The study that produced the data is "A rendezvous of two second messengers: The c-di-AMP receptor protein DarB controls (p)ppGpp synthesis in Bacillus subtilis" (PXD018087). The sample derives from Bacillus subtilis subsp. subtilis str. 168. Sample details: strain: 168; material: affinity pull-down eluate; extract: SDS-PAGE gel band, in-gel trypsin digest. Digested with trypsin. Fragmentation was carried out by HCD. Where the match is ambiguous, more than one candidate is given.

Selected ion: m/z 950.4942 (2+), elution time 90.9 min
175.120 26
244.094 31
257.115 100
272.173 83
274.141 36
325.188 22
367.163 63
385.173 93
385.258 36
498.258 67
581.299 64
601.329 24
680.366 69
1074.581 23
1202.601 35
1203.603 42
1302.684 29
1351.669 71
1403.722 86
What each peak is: 175.120 (y1 +R) | 272.173 (y2 +P) | 385.258 (y3 +I) | 601.329 (y5 +TD) | 257.115 (b2 +(fo)-LD) | 385.173 (b3 +Q) | 498.258 (b4 +I) | 367.163 (b3-18) | 581.299 (b5-18) | 680.366 (b6-18) | 244.094 (internal DQ)
Top hit: (fo)-LDQITVEEVMLTDIPR
ID confidence: probable, 90%
Not ruled out: n/a
PTMs: formylation on the N-terminus
Formula: C82H138N20O29S
Matched intensity: 66%
From protein: Cyclic di-AMP receptor B (darB, O31698)
Protein's organism: Bacillus subtilis
Observed mass: 1898.974 Da